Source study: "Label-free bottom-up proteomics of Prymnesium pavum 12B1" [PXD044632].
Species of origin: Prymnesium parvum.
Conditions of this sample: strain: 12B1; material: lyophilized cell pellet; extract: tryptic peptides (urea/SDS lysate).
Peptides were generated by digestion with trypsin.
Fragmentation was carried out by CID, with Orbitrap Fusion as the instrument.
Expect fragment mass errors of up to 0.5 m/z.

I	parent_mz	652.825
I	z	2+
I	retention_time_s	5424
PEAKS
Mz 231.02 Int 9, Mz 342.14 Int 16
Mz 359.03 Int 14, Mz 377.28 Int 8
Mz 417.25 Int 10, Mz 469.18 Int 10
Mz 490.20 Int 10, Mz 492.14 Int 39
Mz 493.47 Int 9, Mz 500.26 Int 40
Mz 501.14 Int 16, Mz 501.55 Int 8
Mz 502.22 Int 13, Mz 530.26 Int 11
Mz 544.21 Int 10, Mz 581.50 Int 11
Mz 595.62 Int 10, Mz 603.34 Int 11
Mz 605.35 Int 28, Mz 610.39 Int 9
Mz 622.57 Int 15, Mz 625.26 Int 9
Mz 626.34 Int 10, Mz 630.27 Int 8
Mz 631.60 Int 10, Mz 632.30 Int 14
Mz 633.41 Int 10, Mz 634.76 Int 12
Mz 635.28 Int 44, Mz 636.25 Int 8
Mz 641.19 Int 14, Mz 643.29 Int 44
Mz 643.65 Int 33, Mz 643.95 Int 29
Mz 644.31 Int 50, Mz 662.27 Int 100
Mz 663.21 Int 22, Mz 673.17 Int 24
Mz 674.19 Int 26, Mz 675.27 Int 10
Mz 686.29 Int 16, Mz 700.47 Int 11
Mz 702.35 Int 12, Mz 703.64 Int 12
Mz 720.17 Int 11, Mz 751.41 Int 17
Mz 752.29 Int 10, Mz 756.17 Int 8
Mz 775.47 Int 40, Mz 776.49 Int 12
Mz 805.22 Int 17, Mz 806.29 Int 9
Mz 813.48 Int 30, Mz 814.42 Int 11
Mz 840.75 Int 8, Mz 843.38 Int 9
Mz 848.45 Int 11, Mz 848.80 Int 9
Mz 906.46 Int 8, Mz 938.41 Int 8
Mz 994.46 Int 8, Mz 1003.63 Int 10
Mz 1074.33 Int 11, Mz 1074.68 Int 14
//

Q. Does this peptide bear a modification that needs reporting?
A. Negative.

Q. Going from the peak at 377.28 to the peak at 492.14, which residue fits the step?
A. The residue matching the gap of 114.86 is aspartate (D), residue mass 115.03.

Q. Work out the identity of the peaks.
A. [(662.27, "y6"), (643.29, "b6"), (775.47, "y7"), (492.14, "y4"), (643.65, "parent-H2O 2+"), (813.48, "b8"), (605.35, "y5"), (663.21, "y6 isotope"), (1074.68, "y10"), (776.49, "y7 isotope"), (700.47, "b7"), (530.26, "b5"), (814.42, "b8 isotope"), (1003.63, "y9"), (417.25, "b4"), (231.02, "b2"), (377.28, "y3")]

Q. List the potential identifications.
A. {"MVADILGIDDSR": "firm"}